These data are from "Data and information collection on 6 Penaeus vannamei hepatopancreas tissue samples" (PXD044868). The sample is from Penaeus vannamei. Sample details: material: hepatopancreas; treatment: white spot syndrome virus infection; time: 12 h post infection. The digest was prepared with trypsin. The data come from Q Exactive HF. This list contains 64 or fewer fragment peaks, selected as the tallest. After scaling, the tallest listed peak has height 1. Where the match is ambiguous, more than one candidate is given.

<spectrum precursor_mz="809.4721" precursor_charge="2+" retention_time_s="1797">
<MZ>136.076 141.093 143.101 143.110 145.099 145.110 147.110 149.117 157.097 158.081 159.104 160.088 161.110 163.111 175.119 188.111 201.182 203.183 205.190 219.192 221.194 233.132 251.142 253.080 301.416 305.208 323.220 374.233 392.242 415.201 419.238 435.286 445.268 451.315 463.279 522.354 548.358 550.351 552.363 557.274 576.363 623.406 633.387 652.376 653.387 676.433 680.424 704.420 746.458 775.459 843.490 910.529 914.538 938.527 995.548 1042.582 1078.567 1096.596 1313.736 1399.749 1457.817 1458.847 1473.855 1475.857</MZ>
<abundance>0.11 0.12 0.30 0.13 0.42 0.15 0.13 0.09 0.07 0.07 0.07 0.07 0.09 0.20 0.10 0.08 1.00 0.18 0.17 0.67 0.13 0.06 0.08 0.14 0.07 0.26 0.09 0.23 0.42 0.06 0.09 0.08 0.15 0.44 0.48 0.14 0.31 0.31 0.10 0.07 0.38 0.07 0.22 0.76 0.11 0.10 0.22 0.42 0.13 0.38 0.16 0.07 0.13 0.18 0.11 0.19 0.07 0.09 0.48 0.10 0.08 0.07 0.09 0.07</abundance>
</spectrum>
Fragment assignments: 136.076 (immonium Y), 392.242 (b1), 435.286 (a2), 445.268 (b2-18), 451.315 (y1), 463.279 (b2), 522.354 (y2), 576.363 (b3), 623.406 (y3), 633.387 (b4), 676.433 (a5), 680.424 (y4), 704.420 (b5), 775.459 (b6), 843.490 (y5), 910.529 (a7), 914.538 (y6), 938.527 (b7), 995.548 (b8), 1042.582 (y8), 1078.567 (b9-18), 1096.596 (b9)
Top candidate: [+304.2054]-SALGAAYGTAK[+304.2054]
Confidence: high
Modified residues: an iTRAQ 8-plex tag on the N-terminus and an iTRAQ 8-plex tag on K11; Precursor mass error: -3.1 ppm; Share of listed intensity explained: 37%; Cleavages seen: 10 of 10; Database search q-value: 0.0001